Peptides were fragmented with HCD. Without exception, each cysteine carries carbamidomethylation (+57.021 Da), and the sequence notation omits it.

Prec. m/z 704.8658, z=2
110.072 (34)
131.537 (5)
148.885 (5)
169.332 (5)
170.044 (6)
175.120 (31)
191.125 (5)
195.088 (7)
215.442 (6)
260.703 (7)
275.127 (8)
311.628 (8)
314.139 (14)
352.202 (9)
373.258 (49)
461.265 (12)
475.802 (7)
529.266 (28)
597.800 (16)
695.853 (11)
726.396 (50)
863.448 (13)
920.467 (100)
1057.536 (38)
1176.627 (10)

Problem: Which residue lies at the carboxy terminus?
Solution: R, arginine.

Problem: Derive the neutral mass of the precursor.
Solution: Multiplying (m/z − 1.00728) by 2 gives a neutral mass of 1407.717 Da.

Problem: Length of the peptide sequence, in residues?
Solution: Peptide length = 12 residues.

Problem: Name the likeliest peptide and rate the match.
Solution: ITHHGHHTDVVR
Confidence: 0.99

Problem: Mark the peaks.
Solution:
175.120	y1
373.258	y3
726.396	y6
863.448	y7
920.467	y8
1057.536	y9
529.266	y9(2+)
597.800	y10(2+)
352.202	b3
695.853	parent-H2O(2+)
195.088	int HG
275.127	int HH
110.072	imm. H

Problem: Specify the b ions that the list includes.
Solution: b3.

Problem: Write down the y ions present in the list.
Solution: y1, y3, y6, y7, y8, y9 and y10.

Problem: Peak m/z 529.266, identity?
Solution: The peak at m/z 529.266 comes from y9(2+), that is, the last 9 residues (HGHHTDVVR), charge 2+.

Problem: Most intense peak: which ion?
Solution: The ion y8 gives the peak at m/z 920.467; it corresponds to the last 8 residues (GHHTDVVR), charge 1+.